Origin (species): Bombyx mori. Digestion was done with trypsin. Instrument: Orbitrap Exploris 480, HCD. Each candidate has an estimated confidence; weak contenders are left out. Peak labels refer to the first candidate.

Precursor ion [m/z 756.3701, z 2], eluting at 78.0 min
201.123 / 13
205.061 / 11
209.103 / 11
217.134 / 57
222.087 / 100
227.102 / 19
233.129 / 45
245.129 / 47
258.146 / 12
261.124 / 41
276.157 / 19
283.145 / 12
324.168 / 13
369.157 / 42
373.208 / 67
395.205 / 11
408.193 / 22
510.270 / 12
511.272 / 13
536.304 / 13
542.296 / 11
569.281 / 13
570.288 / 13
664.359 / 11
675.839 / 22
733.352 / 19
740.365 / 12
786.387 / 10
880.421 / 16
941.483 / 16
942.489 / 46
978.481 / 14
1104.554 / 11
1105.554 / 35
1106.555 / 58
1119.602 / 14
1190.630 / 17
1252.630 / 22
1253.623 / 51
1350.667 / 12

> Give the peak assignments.
276.157 = y2 +EK | 373.208 = y3 +P | 510.270 = y4 +H | 941.483 = y8 | 1104.554 = y9 +Y | 261.124 = b2 +YP | 408.193 = b3 +F | 258.146 = y2-H2O | 233.129 = a2

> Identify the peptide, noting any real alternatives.
1) YPFYGVQFHPEK: 99%